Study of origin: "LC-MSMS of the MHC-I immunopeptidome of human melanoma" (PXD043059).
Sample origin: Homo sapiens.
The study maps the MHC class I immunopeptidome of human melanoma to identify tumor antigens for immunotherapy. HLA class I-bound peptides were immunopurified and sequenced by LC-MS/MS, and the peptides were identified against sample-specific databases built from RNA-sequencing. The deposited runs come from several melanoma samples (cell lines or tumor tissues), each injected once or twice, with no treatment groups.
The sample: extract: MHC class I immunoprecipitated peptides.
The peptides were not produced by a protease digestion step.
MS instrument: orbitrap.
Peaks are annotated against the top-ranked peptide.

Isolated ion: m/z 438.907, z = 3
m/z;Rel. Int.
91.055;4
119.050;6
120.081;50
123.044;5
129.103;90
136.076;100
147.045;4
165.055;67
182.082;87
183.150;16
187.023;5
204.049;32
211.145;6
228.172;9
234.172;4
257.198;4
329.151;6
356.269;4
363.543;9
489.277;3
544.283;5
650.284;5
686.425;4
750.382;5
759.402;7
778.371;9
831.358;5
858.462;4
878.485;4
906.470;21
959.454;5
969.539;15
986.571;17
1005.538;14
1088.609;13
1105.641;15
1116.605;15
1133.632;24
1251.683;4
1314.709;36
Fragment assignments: 182.082 = y1, 329.151 = y2, 831.358 = y7, 959.454 = y8, 544.283 = y9++, 228.172 = b2, 356.269 = b3, 686.425 = b6, 986.571 = b9, 1133.632 = b10, 211.145 = b2-NH3, 234.172 = b4-NH3++, 969.539 = b9-NH3, 1116.605 = b10-NH3, 1105.641 = a10, 1314.709 = prec, 257.198 = int(KK), 120.081 = immonium F, 136.076 = immonium Y
Putative IDs:
* KVKKSDKGDFY, probability 99%
Elemental formula: C60H95N15O18 | Theoretical neutral mass: 1313.6980 Da | Intensity explained: 55% | Bond coverage: 6 of 10 | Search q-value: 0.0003 | Observed mass: 1313.699 Da | Residues whose order the peaks leave open: K1-V2, S5-D6, K7-D9